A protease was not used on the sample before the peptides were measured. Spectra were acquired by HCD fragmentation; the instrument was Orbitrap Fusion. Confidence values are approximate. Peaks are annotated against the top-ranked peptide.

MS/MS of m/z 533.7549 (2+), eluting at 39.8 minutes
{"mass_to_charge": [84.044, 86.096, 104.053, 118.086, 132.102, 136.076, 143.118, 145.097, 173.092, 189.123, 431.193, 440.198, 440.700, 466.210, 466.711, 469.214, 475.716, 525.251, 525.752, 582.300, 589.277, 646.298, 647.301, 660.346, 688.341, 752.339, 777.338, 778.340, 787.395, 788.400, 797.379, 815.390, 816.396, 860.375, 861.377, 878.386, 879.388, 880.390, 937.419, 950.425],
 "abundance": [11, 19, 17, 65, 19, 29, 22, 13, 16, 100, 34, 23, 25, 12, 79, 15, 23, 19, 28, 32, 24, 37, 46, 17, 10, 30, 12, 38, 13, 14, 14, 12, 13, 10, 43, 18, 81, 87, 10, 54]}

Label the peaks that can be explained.
- y1 +V, 118.086
- y2 +A, 189.123
- b5, 646.298
- b6 +M, 777.338
- b7 +T, 878.386
- b5-64, 582.300
- b7-18, 860.375
- b8-18^2, 466.210
- imm(L/I), 86.096
- imm(M), 104.053

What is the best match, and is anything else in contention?
RLM(ox)NDMTAV - 98%